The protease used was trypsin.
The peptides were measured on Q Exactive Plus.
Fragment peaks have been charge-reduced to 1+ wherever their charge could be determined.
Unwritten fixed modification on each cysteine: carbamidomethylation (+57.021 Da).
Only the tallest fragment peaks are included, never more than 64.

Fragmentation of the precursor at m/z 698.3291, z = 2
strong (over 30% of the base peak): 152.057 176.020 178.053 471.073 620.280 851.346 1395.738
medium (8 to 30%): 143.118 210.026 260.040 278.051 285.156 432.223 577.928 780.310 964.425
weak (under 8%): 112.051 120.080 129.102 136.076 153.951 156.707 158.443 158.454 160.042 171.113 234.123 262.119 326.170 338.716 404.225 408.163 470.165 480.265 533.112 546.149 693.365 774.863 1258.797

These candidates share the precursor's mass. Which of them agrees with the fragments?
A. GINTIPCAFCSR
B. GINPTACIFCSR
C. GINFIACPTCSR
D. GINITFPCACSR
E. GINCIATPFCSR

Answer: C

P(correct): 99%
Peak labels:
imm F 120.080
a2+ 143.118
b2+ 171.113
b3+ 285.156
a4+ 404.225
b4+ 432.223
y5+ 620.280
y6+ 780.310
y7+ 851.346
y8+ 964.425